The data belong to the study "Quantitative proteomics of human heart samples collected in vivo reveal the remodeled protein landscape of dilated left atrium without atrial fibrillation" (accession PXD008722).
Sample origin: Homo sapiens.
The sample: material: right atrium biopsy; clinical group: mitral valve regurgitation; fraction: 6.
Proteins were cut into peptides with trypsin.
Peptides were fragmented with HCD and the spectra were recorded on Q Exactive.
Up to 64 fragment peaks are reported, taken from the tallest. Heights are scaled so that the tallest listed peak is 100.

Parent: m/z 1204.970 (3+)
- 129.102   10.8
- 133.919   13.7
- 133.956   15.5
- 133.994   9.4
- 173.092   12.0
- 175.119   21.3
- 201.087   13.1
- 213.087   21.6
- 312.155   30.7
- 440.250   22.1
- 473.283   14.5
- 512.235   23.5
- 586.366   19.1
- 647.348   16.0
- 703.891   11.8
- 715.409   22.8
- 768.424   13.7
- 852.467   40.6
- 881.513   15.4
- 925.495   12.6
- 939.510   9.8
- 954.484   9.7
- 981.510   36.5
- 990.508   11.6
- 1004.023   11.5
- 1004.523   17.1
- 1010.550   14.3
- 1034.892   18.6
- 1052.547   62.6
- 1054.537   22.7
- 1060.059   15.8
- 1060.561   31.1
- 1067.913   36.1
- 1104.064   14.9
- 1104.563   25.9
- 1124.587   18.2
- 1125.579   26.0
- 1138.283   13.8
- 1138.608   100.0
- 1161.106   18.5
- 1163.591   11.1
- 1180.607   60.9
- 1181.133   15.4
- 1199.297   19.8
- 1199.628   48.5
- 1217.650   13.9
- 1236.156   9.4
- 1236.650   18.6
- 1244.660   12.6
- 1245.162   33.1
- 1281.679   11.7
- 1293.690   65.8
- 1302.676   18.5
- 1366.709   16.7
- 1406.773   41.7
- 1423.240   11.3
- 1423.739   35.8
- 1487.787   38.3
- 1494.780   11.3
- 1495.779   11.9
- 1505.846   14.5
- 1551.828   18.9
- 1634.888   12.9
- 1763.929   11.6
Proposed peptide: AEPDVKKLEDQLQGGQLEEVILQAEHELNLAR
Probability: 0.99
Formula: C156H258N44O54
Theoretical neutral mass: 3611.8795 Da
Cleavages seen: 21 of 31
Organism: Homo sapiens
Residues whose order the peaks leave open: A1-E2, P3-V5, Q11-L12, G14-L17, N29-A31
Peak annotations: 175.119 = y1 | 473.283 = y4 | 586.366 = y5 | 715.409 = y6 | 852.467 = y7 | 981.510 = y8 | 1052.547 = y9 | 1180.607 = y10 | 1293.690 = y11 | 647.348 = y11 2+ | 1406.773 = y12 | 703.891 = y12 2+ | 1505.846 = y13 | 1634.888 = y14 | 1763.929 = y15 | 1060.059 = y19 2+ | 1244.660 = y22 2+ | 1423.240 = y25 2+ | 201.087 = b2 | 512.235 = b5 | 768.424 = b7 | 881.513 = b8 | 1010.550 = b9 | 1125.579 = b10 | 1366.709 = b12 | 1494.780 = b13 | 1054.537 = b19 2+ | 1104.064 = b20 2+ | 1236.156 = y22-NH3 2+ | 312.155 = b6-NH3 2+ | 173.092 = a2 | 1199.297 = parent-NH3 3+ | 213.087 = int(PD) | 440.250 = int(PDVK) | 1060.561 = y19 2+ isotope | 1104.563 = b20 2+ isotope | 1199.628 = parent-NH3 3+ isotope | 1236.650 = y22-NH3 2+ isotope | 1245.162 = y22 2+ isotope | 1423.739 = y25 2+ isotope | 1495.779 = b13 isotope